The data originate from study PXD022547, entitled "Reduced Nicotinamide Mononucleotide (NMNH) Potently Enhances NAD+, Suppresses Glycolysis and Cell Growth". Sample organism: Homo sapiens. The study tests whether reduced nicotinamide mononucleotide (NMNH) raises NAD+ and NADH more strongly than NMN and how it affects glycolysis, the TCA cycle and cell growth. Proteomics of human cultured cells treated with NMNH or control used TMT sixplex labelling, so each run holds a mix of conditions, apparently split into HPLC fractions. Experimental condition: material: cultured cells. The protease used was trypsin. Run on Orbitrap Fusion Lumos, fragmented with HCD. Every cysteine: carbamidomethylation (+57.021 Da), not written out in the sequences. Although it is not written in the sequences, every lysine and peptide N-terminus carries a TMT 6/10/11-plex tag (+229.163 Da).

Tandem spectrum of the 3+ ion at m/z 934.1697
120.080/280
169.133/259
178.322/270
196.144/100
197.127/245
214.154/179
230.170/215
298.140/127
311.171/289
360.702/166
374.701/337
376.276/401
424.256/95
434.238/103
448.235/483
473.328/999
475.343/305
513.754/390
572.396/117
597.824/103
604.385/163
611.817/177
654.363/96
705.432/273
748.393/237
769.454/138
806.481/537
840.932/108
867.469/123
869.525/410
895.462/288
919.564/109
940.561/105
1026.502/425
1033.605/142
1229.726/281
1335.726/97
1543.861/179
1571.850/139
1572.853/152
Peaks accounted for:
mz,ion
376.276,y1 +K
473.328,y2 +P
572.396,y3 +V
869.525,y6 +PAE
940.561,y7 +A
748.393,b5
374.701,b5++
895.462,b6 +F
448.235,b6++
1026.502,b7 +M
513.754,b7++
611.817,b9++ +PV
867.469,a6
169.133,PV-CO internal
197.127,PV internal
298.140,PAE internal
120.080,Imm-F
230.170,whole tag
Candidates: {"LND[Dehydrated]GHFMPVLGFGTYAPAEVPK": "long shot, 35%"}